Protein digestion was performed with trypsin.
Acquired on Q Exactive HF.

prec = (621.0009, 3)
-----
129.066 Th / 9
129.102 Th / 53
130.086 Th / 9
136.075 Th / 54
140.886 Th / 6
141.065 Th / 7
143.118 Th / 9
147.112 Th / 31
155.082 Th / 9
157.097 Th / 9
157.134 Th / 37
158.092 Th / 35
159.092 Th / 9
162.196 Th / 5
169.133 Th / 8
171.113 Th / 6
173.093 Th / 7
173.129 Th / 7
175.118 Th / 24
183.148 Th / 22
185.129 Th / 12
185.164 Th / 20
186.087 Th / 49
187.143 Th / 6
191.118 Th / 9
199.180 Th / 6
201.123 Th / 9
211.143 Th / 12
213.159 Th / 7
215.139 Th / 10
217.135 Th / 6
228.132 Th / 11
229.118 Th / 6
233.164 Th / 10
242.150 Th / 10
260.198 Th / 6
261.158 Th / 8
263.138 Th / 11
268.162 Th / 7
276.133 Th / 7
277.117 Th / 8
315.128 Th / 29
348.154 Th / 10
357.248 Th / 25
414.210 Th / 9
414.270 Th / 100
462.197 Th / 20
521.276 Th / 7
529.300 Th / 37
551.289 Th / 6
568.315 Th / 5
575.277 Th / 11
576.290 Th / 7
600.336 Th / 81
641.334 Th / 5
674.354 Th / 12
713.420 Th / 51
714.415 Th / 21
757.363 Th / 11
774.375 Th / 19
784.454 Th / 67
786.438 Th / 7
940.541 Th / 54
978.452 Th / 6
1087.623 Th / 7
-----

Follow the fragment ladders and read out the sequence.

Converting the precursor at m/z 621.0009 (3+) to neutral mass gives 1859.981 Da.

For the y series, read from the C-terminus and start from water plus a proton (19.018):
y1 147.112: +128.094 = K
y2 260.198: +113.086 = L/I
y3 357.248: +97.050 = P
y4 414.270: +57.022 = G
y5 529.300: +115.030 = D
y6 600.336: +71.036 = A
y7 713.420: +113.084 = L/I
y8 784.454: +71.034 = A
y(n) 940.541: +156.087 = maybe R, or G + V; order not shown
y(n) 1087.623: +147.082 = F
From the last y ion to the whole peptide (MH+): 773.37 = a gap, not read here

b series | from N-terminus | start H+ (1.007):
b2 186.087: +185.080 = maybe A + N, or G + Q; order not shown
b3 315.128: +129.041 = E
b4 462.197: +147.069 = F
b5 575.277: +113.080 = L/I
b7 774.375: +199.098 = maybe A + Q; order not shown
b9 978.452: +204.077 = maybe F + G; order not shown

The complement of y 940.541 lies 57.00 from b 978.452: G
The complement of y 784.454 lies 99.09 from b 978.452: V

Result: [gap 185.080]EFL[gap 199.098]FGVALADGPLK, incomplete where a mass is shown. Leu and Ile weigh the same, so both are written L.

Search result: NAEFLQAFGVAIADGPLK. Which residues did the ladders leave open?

185.080: NA, 185.080 by calculation
199.098: QA, 199.096 by calculation
The whole peptide comes to 1859.978 Da, against 1859.981 measured.

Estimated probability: 0.99
Peak labels:
mz,ion
129.10,y1-18
130.09,y1-17
143.12,int. VA-28
147.11,y1
155.08,int. GP
157.10,int. GV
157.13,int. AI-28
158.09,a2
171.11,int. VA
183.15,int. PL-28
185.13,int. AI
186.09,b2
211.14,int. PL
228.13,int. GVA
233.16,int. FL-28
242.15,int. LQ
260.20,y2
261.16,int. FL
268.16,int. GPL
276.13,int. AFG
277.12,int. EF
315.13,b3
348.15,int. AEF
357.25,y3
414.27,y4
462.20,b4
529.30,y5
575.28,b5
600.34,y6
713.42,y7
774.38,b7
784.45,y8
940.54,y10
978.45,b9
1087.62,y11